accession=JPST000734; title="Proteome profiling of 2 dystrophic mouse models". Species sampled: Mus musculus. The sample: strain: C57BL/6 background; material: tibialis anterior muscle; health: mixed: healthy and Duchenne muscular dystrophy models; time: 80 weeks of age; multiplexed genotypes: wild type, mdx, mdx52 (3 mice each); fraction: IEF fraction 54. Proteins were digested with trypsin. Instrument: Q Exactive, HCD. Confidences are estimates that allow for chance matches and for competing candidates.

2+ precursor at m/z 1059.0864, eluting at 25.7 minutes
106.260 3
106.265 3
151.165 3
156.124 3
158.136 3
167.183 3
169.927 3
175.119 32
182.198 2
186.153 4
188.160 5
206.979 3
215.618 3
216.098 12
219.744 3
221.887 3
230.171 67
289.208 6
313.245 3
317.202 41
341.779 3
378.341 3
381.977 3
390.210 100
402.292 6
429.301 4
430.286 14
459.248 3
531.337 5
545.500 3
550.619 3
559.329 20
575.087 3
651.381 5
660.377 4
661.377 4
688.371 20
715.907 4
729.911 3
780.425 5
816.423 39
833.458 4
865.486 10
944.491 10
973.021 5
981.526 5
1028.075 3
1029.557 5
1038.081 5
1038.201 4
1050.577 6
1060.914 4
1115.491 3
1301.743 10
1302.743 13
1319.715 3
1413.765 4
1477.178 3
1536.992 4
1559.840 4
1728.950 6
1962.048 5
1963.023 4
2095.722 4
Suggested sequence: [+229.1629]-SIEEQQK[+229.1629]PLTDSQR (confidence 0.99)
Modifications: a TMT 6/10/11-plex tag on the N-terminus and a TMT 6/10/11-plex tag on K7
Formula: C84[13C]8H155N23[15N]2O31
Theoretical neutral mass: 2116.1530 Da
Intensity explained: 70%
Cleavages seen: 9 of 13
Stretches of unproven order: P8-D11, S12-Q13
Assigned peaks: 175.119 = y1; 216.098 = internal SQ; 230.171 = whole tag; 289.208 = a1; 317.202 = b1; 390.210 = y3; 402.292 = a2; 430.286 = b2; 531.337 = a3; 559.329 = b3; 651.381 = b7++; 660.377 = a4; 688.371 = b4; 816.423 = b5; 944.491 = b6; 1050.577 = prec-NH3++; 1301.743 = b7; 1302.743 = b7 M+1